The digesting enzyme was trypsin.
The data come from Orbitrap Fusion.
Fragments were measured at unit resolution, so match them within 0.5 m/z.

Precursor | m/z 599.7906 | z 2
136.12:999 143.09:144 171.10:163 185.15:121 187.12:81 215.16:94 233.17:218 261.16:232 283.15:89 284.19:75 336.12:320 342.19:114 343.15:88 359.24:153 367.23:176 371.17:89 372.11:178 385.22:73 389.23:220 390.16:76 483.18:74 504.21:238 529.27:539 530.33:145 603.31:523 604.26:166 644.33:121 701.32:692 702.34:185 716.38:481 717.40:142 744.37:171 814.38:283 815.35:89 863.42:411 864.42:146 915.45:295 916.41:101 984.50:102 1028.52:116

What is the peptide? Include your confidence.
DGYFIVDQGGK (firm)

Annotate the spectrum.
[(261.16, "y3 +GGK"), (389.23, "y4 +Q"), (504.21, "y5 +D"), (603.31, "y6 +V"), (716.38, "y7 +I"), (863.42, "y8 +F"), (336.12, "b3 +DGY"), (483.18, "b4 +F"), (187.12, "y2-NH3"), (371.17, "y4-H2O"), (372.11, "y4-NH3"), (136.12, "immonium Y"), (390.16, "y4+i"), (604.26, "y6+i"), (717.40, "y7+i"), (864.42, "y8+i")]

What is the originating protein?
RuBisCO accumulation factor 1 (raf1, Q10XM9), residues 321 to 331.

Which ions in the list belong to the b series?
b3 and b4.

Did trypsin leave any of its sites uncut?
Zero missed sites.

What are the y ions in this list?
y3, y4, y5, y6, y7 and y8.